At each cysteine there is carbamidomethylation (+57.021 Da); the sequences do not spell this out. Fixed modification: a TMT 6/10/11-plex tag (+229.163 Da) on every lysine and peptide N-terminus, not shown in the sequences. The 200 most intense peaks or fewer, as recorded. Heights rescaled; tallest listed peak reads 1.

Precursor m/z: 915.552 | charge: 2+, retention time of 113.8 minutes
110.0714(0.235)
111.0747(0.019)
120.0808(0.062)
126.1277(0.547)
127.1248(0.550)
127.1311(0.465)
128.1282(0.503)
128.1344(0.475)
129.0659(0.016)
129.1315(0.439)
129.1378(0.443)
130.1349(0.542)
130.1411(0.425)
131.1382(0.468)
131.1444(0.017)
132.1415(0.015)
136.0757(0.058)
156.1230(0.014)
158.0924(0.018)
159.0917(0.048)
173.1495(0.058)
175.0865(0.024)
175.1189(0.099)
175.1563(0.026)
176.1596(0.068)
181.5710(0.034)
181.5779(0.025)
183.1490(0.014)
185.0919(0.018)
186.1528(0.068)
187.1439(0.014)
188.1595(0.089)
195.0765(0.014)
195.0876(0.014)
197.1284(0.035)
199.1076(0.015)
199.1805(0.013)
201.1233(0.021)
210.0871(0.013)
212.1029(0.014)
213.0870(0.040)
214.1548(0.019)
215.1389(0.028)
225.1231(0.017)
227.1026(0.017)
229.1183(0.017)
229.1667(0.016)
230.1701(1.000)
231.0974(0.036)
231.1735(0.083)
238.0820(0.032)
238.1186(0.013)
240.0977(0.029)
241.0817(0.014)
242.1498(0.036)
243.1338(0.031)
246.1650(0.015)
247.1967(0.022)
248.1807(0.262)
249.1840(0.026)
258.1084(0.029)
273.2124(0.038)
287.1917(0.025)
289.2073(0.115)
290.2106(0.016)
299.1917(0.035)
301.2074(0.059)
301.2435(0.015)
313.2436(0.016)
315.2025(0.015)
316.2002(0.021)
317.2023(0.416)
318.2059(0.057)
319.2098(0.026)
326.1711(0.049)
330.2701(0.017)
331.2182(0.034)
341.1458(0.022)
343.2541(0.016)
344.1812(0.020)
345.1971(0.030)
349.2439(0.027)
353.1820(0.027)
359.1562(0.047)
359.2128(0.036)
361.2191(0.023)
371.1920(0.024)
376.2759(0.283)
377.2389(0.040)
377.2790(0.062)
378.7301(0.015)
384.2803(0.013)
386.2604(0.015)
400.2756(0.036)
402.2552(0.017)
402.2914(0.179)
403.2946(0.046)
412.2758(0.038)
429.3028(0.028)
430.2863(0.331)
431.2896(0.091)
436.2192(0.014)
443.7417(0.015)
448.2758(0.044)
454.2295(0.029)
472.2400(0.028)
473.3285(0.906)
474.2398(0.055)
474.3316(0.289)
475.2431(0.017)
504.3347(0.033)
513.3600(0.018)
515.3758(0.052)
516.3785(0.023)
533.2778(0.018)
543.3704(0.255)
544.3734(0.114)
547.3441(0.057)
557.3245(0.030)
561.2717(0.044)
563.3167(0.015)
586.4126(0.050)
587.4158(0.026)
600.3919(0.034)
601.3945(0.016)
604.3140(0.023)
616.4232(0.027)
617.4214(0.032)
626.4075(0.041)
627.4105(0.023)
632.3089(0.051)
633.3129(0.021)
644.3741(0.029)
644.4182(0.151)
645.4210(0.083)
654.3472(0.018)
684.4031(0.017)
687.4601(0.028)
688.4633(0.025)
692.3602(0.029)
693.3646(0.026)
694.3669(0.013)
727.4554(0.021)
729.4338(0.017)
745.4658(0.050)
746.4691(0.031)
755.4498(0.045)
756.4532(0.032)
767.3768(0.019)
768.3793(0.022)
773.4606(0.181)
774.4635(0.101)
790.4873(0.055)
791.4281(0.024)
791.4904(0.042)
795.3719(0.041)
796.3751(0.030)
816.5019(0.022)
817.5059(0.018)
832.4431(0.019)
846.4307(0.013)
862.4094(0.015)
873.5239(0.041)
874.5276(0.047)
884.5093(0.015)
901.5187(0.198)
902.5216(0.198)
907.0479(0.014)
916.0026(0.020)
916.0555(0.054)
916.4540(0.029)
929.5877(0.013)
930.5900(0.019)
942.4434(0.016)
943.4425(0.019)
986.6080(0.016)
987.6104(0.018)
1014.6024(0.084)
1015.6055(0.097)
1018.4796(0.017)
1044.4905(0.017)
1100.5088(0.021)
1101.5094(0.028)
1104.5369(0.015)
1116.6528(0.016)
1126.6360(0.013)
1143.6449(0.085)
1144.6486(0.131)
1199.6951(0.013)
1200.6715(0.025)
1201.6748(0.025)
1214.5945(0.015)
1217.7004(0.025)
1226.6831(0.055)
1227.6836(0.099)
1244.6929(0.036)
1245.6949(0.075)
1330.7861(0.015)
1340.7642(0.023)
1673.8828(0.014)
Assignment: SILTEQLETIPK
Reliability: confident
Modified residues: only the fixed ones | Formula: C77[13C]8H146N16[15N]2O25 | Calculated monoisotopic mass: 1829.0916 Da | Explained intensity: 75% | Protein match: Microtubule-associated protein 2 (Map2, P20357) | Residues: 1403-1414 | Taxon: Mus musculus | Order not shown by the fragments: none
Fragment ions:
| m/z | ion |
|---|---|
| 126.1277 | reporter ion |
| 127.1248 | reporter ion |
| 127.1311 | reporter ion |
| 128.1282 | reporter ion |
| 128.1344 | reporter ion |
| 129.1315 | reporter ion |
| 129.1378 | reporter ion |
| 130.1349 | reporter ion |
| 130.1411 | reporter ion |
| 131.1382 | reporter ion |
| 131.1444 | reporter ion |
| 132.1415 | reporter ion M+1 |
| 187.1439 | int LT-CO |
| 197.1284 | int LT-H2O |
| 213.0870 | int TE-H2O |
| 214.1548 | int QL-CO |
| 215.1389 | int LT |
| 225.1231 | int LE-H2O |
| 230.1701 | cleaved tag |
| 231.0974 | int TE |
| 231.1735 | cleaved tag M+1 |
| 240.0977 | int EQ-H2O |
| 242.1498 | int QL |
| 243.1338 | int LE |
| 258.1084 | int EQ |
| 289.2073 | a(1) |
| 290.2106 | a(1) M+1 |
| 317.2023 | b(1) |
| 318.2059 | b(1) M+1 |
| 319.2098 | b(1) M+2 |
| 326.1711 | int LTE-H2O |
| 341.1458 | int TEQ-H2O |
| 344.1812 | int LTE |
| 353.1820 | int EQL-H2O |
| 359.1562 | int TEQ |
| 371.1920 | int EQL |
| 376.2759 | y(1) |
| 377.2790 | y(1) M+1 |
| 402.2914 | a(2) |
| 403.2946 | a(2) M+1 |
| 412.2758 | b(2)-H2O |
| 430.2863 | b(2) |
| 431.2896 | b(2) M+1 |
| 472.2400 | int LTEQ |
| 473.3285 | y(2) |
| 474.3316 | y(2) M+1 |
| 515.3758 | a(3) |
| 516.3785 | a(3) M+1 |
| 543.3704 | b(3) |
| 544.3734 | b(3) M+1 |
| 586.4126 | y(3) |
| 587.4158 | y(3) M+1 |
| 616.4232 | a(4) |
| 626.4075 | b(4)-H2O |
| 627.4105 | b(4)-H2O M+1 |
| 644.3741 | y(9) 2+ |
| 644.4182 | b(4) |
| 645.4210 | b(4) M+1 |
| 687.4601 | y(4) |
| 688.4633 | y(4) M+1 |
| 745.4658 | a(5) |
| 746.4691 | a(5) M+1 |
| 755.4498 | b(5)-H2O |
| 756.4532 | b(5)-H2O M+1 |
| 773.4606 | b(5) |
| 774.4635 | b(5) M+1 |
| 816.5019 | y(5) |
| 817.5059 | y(5) M+1 |
| 873.5239 | a(6) |
| 901.5187 | b(6) |
| 902.5216 | b(6) M+1 |
| 907.0479 | prec-NH3 2+ |
| 929.5877 | y(6) |
| 986.6080 | a(7) |
| 987.6104 | a(7) M+1 |
| 1014.6024 | b(7) |
| 1015.6055 | b(7) M+1 |
| 1143.6449 | b(8) |
| 1226.6831 | b(9)-H2O |
| 1244.6929 | b(9) |
Another precursor seems to contribute: EDSAYFTGILQK, 2+, precursor 915.51. Ions: b(2) 474.2398, y(2) 504.3347, b(3) 561.2717, y(3) 617.4214, b(4) 632.3089, b(5) 795.3719, b(6) 942.4434, b(8) 1100.5088

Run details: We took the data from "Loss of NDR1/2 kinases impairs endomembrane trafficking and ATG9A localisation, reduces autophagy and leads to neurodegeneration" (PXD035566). Derived from Mus musculus. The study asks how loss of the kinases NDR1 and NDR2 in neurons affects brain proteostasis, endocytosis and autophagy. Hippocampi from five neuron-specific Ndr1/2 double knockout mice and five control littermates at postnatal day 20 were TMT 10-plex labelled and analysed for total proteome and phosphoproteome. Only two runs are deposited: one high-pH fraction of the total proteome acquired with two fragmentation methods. The sample: strain: C57BL/6J background; material: hippocampus; time: postnatal day 20; extract: total proteome (phospho-enrichment flow-through), high-pH reversed-phase fraction; tmt mix: 5 control and 5 Ndr1/2 double knockout hippocampi; fraction: high-pH fraction 4. Enzyme used for proteolysis: trypsin. These are HCD spectra acquired on Orbitrap Eclipse.